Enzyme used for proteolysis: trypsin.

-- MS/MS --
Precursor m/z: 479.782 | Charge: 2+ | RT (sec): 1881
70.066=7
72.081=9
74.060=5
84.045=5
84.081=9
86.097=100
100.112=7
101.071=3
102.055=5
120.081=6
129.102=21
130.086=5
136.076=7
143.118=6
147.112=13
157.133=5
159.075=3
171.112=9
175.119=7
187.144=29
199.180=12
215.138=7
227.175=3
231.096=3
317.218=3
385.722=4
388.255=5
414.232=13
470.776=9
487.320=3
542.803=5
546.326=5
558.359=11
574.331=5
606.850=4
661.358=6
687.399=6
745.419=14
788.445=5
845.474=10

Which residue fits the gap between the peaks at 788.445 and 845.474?
Between the peaks lies a gap of 57.029, matching glycine (G), for which the residue mass is 57.021.

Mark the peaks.
147.112 = y1 +K, 317.218 = y3 +GL, 388.255 = y4 +A, 487.320 = y5 +V, 558.359 = y6 +A, 687.399 = y7 +E, 788.445 = y8 +T, 845.474 = y9 +G, 171.112 = b2 +LG, 129.102 = y1-H2O, 130.086 = y1-NH3, 385.722 = y8-H2O 2+, 414.232 = y9-H2O 2+, 143.118 = a2, 470.776 = precursor-H2O 2+, 159.075 = int. GT, 231.096 = int. TE, 72.081 = imm. V, 74.060 = imm. T, 84.045 = imm. E-H2O, 84.081 = imm. K-NH3, 86.097 = imm. L/I, 102.055 = imm. E

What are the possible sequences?
LGTEAVAGLK
P(correct): 0.99
Also possible: n/a